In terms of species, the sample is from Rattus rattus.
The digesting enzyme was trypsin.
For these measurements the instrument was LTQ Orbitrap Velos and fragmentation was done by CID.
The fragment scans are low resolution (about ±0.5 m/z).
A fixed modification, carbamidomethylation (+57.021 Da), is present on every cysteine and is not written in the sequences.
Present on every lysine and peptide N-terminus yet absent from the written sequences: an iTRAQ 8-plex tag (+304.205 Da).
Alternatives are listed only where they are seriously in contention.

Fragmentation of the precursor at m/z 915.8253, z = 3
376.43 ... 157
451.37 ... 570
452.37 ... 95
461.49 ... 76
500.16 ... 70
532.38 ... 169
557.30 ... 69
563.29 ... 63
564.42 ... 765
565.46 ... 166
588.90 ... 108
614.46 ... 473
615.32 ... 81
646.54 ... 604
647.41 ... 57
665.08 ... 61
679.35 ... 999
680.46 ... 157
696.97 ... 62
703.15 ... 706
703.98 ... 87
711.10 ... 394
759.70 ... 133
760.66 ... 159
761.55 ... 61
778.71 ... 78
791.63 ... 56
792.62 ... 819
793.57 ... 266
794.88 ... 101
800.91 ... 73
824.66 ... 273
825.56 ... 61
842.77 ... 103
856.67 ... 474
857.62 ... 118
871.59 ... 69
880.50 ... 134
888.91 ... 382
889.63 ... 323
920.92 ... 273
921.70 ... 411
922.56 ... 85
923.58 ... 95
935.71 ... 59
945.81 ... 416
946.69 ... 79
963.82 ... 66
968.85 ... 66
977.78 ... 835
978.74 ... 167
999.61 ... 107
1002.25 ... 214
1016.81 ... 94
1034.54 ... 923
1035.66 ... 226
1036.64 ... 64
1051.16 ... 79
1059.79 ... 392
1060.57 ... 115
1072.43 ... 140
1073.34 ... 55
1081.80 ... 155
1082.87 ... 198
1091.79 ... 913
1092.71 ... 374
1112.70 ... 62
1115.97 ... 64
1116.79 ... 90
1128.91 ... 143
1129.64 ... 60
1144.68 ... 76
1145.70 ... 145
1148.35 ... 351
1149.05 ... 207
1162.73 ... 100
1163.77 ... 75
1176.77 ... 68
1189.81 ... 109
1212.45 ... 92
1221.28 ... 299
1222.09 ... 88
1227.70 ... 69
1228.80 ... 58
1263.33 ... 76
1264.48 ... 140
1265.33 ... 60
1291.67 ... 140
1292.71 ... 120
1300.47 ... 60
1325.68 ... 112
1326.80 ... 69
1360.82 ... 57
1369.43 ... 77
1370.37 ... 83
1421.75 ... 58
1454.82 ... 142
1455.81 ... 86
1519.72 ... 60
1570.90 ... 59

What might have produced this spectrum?
ARM(+15.99)QQQLDEYQELLDIK
Conf.: secure

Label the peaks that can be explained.
y3+ or b3+ at 679.35; y6+ at 1034.54; b15++ at 1091.79; b13++ at 977.78; y4+ or b10++ at 792.62; y2+ at 564.42; b8++ at 646.54; y1+ at 451.37; b11++ at 856.67; b9++ at 711.10; b16++ at 1148.35; b12++ at 920.92; y6+ isotope at 1035.66; b2+ at 532.38; y2+ isotope at 565.46; b1+ at 376.43; y7-NH3+ at 1145.70; y9+ at 1454.82; b8+ at 1291.67; b8+ isotope at 1292.71; y8+ at 1325.68; b7++ at 588.90; y7+ at 1162.73; y1+ isotope at 452.37; y9+ isotope at 1455.81; y7-H2O+ at 1144.68; y7+ isotope at 1163.77; y8+ isotope at 1326.80

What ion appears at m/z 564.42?
The peak at m/z 564.42 comes from y2+, that is, the last 2 residues (IK), charge 1+.

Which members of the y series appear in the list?
y1, y2, y6, y7, y8 and y9.

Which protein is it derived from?
Prelamin-A/C (Lmna, P48679, Rattus norvegicus), residues 350 to 366 (other genes whose proteins hold it: 1).